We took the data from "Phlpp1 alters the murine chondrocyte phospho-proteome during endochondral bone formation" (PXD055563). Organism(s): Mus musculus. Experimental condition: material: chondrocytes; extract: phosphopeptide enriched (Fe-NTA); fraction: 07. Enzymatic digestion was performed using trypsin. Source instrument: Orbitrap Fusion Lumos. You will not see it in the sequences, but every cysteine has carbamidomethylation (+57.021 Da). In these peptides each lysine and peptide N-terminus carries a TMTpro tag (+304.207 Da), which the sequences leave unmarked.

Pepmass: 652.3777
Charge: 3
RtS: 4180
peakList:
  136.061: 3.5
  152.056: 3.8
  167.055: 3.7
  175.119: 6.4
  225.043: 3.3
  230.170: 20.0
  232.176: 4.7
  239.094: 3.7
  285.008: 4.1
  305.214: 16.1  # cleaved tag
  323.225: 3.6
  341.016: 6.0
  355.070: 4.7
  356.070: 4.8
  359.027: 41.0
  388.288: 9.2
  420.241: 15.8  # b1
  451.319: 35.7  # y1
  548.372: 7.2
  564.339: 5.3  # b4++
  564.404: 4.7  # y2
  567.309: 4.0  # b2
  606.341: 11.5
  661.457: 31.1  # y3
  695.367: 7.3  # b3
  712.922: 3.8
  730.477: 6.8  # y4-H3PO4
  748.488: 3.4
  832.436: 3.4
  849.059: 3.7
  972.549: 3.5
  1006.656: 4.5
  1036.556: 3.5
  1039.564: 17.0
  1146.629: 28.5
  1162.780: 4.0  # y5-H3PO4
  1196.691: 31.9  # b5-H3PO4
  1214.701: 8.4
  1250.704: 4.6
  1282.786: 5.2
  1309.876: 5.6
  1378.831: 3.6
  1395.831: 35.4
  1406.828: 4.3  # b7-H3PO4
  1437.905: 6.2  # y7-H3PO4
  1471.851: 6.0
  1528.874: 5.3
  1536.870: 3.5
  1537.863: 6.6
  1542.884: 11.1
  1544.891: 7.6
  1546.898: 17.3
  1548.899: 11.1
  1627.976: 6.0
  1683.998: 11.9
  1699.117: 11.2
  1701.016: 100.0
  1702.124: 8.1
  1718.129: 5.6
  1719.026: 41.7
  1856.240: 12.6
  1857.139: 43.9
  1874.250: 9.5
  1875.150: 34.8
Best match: DFQKS(ph)PIK
ID confidence: high, 99%
Precursor error: +0.1 ppm
Explained intensity: 22%
From protein: BRCA1-A complex subunit RAP80 (Uimc1, Q5U5Q9)
Protein positions: 375-382
Observed mass: 1954.111 Da
Order not shown by the fragments: none